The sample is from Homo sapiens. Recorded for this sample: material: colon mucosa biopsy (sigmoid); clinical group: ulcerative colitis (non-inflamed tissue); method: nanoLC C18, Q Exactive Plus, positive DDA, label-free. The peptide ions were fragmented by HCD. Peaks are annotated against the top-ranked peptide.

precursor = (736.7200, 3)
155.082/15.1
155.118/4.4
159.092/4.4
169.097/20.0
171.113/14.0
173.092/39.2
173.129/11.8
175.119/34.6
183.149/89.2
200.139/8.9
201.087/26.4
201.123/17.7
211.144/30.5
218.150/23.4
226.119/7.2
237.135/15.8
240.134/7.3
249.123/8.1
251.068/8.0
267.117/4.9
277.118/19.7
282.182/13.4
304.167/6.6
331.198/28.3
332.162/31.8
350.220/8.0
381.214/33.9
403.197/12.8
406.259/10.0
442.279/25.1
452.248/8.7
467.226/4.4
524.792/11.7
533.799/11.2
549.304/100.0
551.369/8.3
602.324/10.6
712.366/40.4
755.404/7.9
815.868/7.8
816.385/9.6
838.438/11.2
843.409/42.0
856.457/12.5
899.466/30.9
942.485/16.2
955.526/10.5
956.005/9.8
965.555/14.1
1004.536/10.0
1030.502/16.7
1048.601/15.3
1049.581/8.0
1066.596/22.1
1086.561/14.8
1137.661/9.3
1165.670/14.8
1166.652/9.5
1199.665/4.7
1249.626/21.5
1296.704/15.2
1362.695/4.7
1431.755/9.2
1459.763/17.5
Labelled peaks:
549.304	y5
843.409	y7
712.366	y6
173.092	a2
381.214	y3
332.162	int TVM
899.466	y16^2
201.087	b2
218.150	y2
201.123	y2-NH3
942.485	y8
282.182	int PIA
403.197	int PAYA
1004.536	y18^2
956.005	y17^2
200.139	y2-H2O
452.248	y4
551.369	int PIAIR
Possible peptides:
* AEPIAIRPTSETVMYPAYAK | 0.99
Intensity explained: 42% | Source protein: Bifunctional glutamate/proline--tRNA ligase (EPRS1, P07814) | Location: 1113-1132 | Precursor neutral mass: 2207.138 Da | Residues the ladder does not order: A1-E2, A5-T12, A19-K20